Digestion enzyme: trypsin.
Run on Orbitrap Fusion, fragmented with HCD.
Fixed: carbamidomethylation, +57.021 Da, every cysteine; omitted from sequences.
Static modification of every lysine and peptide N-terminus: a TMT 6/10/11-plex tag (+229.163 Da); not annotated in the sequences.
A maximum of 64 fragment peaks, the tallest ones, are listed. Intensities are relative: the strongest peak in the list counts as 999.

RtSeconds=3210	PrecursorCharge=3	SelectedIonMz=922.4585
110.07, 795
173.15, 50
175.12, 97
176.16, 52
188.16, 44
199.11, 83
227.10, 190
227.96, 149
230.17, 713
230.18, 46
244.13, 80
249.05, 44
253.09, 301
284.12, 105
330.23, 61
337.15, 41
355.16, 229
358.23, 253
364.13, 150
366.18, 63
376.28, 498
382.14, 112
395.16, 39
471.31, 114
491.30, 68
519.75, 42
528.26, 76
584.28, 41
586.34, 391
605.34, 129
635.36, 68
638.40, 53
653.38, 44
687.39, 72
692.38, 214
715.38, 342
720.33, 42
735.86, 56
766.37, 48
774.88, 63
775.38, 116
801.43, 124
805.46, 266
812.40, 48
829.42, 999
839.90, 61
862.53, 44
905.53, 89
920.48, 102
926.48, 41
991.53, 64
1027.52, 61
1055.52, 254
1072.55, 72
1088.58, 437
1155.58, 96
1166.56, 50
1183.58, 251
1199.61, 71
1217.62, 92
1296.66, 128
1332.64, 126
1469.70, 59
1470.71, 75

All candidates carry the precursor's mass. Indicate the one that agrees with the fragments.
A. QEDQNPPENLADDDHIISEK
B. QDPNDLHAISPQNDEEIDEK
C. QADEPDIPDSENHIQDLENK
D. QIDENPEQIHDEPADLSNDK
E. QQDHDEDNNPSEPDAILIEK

Candidate D, QIDENPEQIHDEPADLSNDK. Match counts for b and y ions: 2 for A, 3 for B, 2 for C, 21 for D and 2 for E.

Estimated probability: 0.99
Fragment ions: [(376.28, "y1"), (491.30, "y2"), (605.34, "y3"), (692.38, "y4"), (805.46, "y5"), (920.48, "y6"), (991.53, "y7"), (1088.58, "y8"), (1217.62, "y9"), (1332.64, "y10"), (1469.70, "y11"), (358.23, "b1"), (471.31, "b2"), (586.34, "b3"), (715.38, "b4"), (829.42, "b5"), (926.48, "b6"), (1055.52, "b7"), (1183.58, "b8"), (1296.66, "b9"), (774.88, "b11++"), (1199.61, "y9-H2O"), (812.40, "b5-NH3"), (1166.56, "b8-NH3"), (766.37, "b11-NH3++"), (330.23, "a1"), (687.39, "a4"), (801.43, "a5"), (1027.52, "a7"), (1155.58, "a8"), (199.11, "internal PE-CO"), (227.10, "internal PE"), (253.09, "internal HD"), (284.12, "internal PAD"), (337.15, "internal PEQ-H2O"), (355.16, "internal PEQ"), (364.13, "internal HDE-H2O"), (366.18, "internal IHD"), (382.14, "internal HDE"), (720.33, "internal PEQIHD"), (110.07, "imm. H"), (230.17, "whole tag"), (775.38, "b11++ 13C"), (1470.71, "y11 13C")]